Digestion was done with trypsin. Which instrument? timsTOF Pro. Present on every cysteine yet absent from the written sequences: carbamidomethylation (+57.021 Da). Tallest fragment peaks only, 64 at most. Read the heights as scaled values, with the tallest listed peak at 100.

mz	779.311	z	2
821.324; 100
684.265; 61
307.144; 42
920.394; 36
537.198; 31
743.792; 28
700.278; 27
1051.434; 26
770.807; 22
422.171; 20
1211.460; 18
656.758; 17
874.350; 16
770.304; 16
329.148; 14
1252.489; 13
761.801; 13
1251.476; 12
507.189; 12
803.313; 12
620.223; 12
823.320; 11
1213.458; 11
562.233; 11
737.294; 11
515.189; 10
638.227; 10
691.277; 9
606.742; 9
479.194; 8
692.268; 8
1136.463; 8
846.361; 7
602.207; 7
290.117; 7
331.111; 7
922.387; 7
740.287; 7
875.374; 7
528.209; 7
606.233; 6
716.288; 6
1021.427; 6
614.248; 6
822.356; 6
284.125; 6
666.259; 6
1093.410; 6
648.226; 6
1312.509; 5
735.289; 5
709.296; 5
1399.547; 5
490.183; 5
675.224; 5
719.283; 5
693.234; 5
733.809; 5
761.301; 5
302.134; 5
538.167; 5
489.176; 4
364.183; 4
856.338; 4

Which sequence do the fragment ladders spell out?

The precursor m/z of 779.311 at charge 2+ translates to a neutral mass of 1556.607 Da.

Take water plus a proton (19.018) as the start and read the y series from the C-terminus:
y2 307.144: +288.126 = tentatively C(+57.02) + K, order unknown
y3 422.171: +115.027 = D
y4 537.198: +115.027 = D
y5 684.265: +147.067 = F
y6 821.324: +137.059 = H
y7 920.394: +99.070 = V
y8 1051.434: +131.040 = M
y9 1211.460: +160.026 = C(+57.02)
y10 1312.509: +101.049 = T
y11 1399.547: +87.038 = S
Intact peptide (MH+) less the final y ion: 158.07 = tentatively A + S, or G + T, order unknown

b ladder as read from the N-terminus, with a proton (1.007) as the base:
b 507.189: +506.182 = a stretch that the mass alone does not identify
b 638.227: +131.038 = M
b 737.294: +99.067 = V
b 874.350: +137.056 = H
b 1021.427: +147.077 = F
b 1136.463: +115.036 = D
b 1251.476: +115.013 = D
Last b -> MH+ - H2O (whole peptide): 288.13 = tentatively C(+57.02) + K, order unknown

Reading, N- to C-terminus: [gap 158.07]STCMVHFDD[gap 288.126] (unresolved stretches are given as masses).

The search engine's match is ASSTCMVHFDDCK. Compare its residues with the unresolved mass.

AS weighs 158.069, for the gap of 158.07.
C[Carbamidomethyl]K weighs 288.126, for the gap of 288.126.
Whole peptide: calculated 1556.606 Da, measured 1556.607.

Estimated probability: 99%
Assignments: 307.144: y2, 422.171: y3, 537.198: y4, 684.265: y5, 821.324: y6, 920.394: y7, 1051.434: y8, 1211.460: y9, 606.233: y9^2, 1312.509: y10, 656.758: y10^2, 1399.547: y11, 700.278: y11^2, 743.792: y12^2, 507.189: b5, 638.227: b6, 737.294: b7, 874.350: b8, 1021.427: b9, 1136.463: b10, 1251.476: b11, 290.117: y2-NH3, 666.259: y5-H2O, 803.313: y6-H2O, 691.277: y11-H2O^2, 329.148: b4-H2O, 489.176: b5-H2O, 620.223: b6-H2O, 719.283: b7-H2O, 856.338: b8-H2O, 479.194: a5, 709.296: a7, 846.361: a8, 770.304: p-H2O^2, 770.807: p-NH3^2, 515.189: int. HFDD, 528.209: int. CMVH, 1252.489: b11 iso1